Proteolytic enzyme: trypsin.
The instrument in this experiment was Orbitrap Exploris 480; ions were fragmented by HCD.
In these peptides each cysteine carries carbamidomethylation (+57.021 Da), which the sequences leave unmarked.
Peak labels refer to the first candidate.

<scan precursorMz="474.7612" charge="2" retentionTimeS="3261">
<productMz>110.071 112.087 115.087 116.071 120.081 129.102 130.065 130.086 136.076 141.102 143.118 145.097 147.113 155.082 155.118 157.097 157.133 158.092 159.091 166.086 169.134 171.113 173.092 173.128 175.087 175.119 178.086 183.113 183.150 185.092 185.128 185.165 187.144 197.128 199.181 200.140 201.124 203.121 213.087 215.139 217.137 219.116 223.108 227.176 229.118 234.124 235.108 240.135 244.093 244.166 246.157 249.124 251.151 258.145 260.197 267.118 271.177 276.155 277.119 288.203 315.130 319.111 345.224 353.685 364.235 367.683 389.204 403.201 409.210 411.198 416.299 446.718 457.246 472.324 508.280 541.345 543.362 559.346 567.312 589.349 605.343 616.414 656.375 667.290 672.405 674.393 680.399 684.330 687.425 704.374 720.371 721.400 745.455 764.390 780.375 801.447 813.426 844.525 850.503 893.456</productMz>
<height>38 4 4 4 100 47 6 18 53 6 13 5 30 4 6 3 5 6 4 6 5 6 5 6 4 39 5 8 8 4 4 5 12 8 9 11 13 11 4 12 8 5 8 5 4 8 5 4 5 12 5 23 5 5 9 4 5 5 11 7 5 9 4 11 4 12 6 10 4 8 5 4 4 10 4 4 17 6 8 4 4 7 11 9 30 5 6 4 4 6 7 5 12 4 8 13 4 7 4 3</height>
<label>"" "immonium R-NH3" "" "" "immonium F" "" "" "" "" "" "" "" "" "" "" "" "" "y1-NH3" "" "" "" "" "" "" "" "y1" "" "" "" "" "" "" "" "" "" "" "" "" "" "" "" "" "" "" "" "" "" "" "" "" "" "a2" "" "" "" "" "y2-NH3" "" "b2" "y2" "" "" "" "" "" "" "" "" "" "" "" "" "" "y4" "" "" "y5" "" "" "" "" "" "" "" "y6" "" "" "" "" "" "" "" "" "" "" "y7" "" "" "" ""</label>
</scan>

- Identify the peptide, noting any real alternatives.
  FEEAAILR
Conf.: 99%